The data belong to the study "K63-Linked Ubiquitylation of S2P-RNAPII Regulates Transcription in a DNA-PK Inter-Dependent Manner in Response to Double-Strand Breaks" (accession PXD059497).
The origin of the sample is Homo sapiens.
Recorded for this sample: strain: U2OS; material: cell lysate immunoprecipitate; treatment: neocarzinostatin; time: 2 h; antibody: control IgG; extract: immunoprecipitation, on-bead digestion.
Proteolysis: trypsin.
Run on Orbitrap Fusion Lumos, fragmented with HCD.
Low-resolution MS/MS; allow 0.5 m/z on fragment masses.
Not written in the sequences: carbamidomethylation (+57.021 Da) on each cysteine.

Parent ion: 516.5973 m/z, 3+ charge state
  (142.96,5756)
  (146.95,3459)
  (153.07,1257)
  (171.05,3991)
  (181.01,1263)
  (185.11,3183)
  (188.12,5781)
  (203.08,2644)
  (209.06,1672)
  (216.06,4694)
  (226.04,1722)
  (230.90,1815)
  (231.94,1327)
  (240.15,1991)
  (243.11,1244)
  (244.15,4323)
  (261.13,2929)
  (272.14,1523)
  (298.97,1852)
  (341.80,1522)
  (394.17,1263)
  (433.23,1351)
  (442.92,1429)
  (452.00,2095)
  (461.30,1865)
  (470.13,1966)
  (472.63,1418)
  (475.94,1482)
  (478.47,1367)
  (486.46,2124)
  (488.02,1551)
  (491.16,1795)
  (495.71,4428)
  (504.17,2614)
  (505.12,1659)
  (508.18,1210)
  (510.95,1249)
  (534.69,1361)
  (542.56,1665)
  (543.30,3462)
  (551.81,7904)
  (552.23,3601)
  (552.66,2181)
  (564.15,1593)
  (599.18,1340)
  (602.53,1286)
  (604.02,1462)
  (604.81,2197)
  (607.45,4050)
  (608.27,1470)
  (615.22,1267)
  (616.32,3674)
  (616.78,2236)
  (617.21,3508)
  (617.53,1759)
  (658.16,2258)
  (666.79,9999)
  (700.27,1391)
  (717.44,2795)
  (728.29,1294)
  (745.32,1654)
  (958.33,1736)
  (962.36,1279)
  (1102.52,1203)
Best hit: NTTESGGRKLNENK (prob. 0.99)
PTMs: none | Calculated mass: 1546.7699 Da | Precursor error: +0.1 ppm | Matched intensity: 36% | Source protein: Cysteine-rich PDZ-binding protein (CRIPT, Q9P021) | Protein positions: 25-38 | Residues the ladder does not order: G7-R8, K9-L10, N11-E12
Annotated peaks:
666.79 y12++
551.81 y10++
188.12 a2+
216.06 b2+
607.45 y11-H2O++
616.32 y11++
146.95 y1+
261.13 y2+
717.44 y13++
504.17 y4+
958.33 y8+
745.32 y6+
728.29 y6-NH3+
243.11 y2-H2O+
508.18 y9++
1102.52 y10+